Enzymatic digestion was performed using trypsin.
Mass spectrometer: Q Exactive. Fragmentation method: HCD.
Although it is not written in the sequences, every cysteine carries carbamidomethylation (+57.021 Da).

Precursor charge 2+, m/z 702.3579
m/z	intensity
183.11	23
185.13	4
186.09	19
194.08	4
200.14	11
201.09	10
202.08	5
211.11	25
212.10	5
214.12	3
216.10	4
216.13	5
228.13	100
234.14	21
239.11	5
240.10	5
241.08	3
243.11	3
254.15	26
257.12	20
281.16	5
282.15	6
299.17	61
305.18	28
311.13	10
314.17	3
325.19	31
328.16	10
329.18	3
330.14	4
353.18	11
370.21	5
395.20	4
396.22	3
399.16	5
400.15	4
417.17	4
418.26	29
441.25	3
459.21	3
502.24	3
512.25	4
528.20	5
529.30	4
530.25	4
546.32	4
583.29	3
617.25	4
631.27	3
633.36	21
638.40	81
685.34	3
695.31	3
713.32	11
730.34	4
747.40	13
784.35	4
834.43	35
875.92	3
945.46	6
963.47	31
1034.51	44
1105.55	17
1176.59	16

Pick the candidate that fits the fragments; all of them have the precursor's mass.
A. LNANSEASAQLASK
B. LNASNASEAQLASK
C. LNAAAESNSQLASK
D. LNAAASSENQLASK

Answer: C

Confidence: 0.99
Interpreted peaks:
185.13	int. LA
186.09	int. NA
200.14	a2
201.09	int. AE
202.08	int. SN
211.11	b2-NH3
214.12	int. AAA
216.10	int. SQ
216.13	y2-H2O
228.13	b2
234.14	y2
257.12	int. NAA
281.16	b3-H2O
282.15	b3-NH3
299.17	b3
305.18	y3
328.16	int. NAAA
329.18	int. SQL
330.14	int. NSQ
353.18	b4-NH3
370.21	b4
417.17	int. SNSQ
418.26	y4
441.25	b5
529.30	y5-NH3
546.32	y5
633.36	y6
747.40	y7
834.43	y8
945.46	y9-H2O
963.47	y9
1034.51	y10
1105.55	y11
1176.59	y12